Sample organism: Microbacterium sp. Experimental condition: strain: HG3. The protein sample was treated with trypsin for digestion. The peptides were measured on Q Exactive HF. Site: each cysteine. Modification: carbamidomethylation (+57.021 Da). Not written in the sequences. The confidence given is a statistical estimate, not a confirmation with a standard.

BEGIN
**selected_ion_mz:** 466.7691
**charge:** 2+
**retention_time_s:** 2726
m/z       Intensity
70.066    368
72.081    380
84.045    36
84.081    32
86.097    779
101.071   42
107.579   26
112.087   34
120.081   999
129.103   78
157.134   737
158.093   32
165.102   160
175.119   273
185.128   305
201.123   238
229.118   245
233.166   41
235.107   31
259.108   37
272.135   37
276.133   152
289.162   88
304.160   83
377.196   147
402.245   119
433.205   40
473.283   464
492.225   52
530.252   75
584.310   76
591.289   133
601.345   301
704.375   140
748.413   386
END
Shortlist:
  ALFQAINR [secure, 99%]
Chemical formula: C42H69N13O11
Calculated monoisotopic mass: 931.5240 Da
Mass error: -0.3 ppm
Backbone bonds with an ion: 6 of 7
Fragment assignments: Imm-F at 120.08, Imm-L/I at 86.10, a2 at 157.13, y4 at 473.28, y6 at 748.41, b2 at 185.13, y5 at 601.35, y1 at 175.12, internal FQ at 276.13, y3 at 402.25, y2 at 289.16, y5-NH3 at 584.31, Imm-Q at 101.07, y2-NH3 at 272.14, Imm-Q-NH3 at 84.05, Imm-R-NH3 at 112.09, y1-NH3 at 158.09